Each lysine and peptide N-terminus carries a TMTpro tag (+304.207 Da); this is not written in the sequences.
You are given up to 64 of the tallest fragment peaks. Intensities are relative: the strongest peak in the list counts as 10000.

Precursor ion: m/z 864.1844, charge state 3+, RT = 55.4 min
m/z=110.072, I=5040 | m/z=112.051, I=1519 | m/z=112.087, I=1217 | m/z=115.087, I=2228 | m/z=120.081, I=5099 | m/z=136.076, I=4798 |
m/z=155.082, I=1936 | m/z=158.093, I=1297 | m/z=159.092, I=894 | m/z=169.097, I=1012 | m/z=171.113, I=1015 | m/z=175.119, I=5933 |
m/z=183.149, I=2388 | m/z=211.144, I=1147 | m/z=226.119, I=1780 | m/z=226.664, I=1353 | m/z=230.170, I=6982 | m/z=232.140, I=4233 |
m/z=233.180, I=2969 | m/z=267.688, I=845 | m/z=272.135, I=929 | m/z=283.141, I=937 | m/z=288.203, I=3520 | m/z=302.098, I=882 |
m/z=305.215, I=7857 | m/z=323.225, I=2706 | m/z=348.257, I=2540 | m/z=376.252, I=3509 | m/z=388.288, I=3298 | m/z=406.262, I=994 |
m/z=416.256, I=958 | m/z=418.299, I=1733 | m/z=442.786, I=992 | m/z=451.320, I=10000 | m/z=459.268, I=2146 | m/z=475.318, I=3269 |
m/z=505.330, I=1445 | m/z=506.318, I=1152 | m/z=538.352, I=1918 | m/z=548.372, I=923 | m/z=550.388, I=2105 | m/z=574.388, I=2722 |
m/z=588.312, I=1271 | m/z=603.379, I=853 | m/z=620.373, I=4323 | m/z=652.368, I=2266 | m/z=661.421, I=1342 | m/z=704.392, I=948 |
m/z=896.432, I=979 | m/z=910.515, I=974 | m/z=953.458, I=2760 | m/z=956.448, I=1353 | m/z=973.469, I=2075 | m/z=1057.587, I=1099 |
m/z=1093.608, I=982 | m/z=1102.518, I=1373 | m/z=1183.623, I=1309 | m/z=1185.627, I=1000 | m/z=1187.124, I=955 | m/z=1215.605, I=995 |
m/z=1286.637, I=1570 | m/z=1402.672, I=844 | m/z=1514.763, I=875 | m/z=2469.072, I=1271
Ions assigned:
451.320 → y_1 +K
550.388 → y_2 +V
910.515 → y_6
1057.587 → y_7 +F
652.368 → y_9²⁺ +FV
376.252 → b_1 +A
475.318 → b_2 +V
574.388 → b_3 +V
661.421 → b_4 +S
348.257 → a_1
120.081 → immonium F
305.215 → cleaved tag
Peptide candidates:
1. AVVSPPKFVFGSESVK | confident
Monoisotopic mass: 2589.5352 Da
Error: -1.5 ppm
Intensity explained: 30%
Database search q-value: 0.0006
Residues whose order the peaks leave open: P5-K7, F8-V9, G11-S14

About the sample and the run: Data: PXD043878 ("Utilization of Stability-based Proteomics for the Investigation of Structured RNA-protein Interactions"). Derived from Homo sapiens. The digesting enzyme was trypsin. Fragment spectra were generated by HCD and measured on Orbitrap Exploris 480.